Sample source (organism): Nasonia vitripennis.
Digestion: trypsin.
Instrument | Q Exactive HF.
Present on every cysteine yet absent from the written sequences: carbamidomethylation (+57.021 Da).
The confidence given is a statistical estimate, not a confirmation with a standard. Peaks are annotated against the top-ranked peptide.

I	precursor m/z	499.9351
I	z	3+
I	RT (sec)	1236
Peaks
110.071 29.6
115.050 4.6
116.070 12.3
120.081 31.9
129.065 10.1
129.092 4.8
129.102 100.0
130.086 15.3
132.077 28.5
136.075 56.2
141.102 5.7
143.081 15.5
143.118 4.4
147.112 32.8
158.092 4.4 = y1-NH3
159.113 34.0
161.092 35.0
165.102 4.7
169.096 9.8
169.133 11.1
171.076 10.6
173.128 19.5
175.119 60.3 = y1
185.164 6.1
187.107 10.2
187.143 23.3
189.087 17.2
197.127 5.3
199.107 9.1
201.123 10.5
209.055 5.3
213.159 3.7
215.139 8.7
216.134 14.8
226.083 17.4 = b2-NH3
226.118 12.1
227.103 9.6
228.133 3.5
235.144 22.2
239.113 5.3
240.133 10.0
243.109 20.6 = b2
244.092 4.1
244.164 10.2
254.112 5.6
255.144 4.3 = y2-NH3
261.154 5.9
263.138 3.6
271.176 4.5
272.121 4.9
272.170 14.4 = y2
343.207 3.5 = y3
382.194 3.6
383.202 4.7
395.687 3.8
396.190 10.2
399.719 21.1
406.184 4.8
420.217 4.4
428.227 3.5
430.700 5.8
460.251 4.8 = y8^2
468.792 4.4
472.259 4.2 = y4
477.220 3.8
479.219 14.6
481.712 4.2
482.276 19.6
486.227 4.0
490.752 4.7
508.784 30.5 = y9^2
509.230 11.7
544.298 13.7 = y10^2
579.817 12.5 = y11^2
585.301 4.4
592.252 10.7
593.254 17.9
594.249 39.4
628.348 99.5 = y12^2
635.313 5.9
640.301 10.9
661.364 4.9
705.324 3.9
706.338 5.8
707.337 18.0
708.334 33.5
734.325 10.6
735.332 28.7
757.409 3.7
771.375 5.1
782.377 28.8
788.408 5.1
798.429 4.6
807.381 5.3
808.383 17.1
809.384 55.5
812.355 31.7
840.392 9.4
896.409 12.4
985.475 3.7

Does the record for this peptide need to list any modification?
No, none.

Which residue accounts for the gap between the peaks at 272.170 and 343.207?
The difference is 71.037, which corresponds to alanine (A), residue mass 71.037.

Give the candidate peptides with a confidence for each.
NQPAAPPPRPEAPR
How sure: 99%

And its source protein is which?
RNA-binding protein 25 (A0A7M7H746), residues 57 to 70.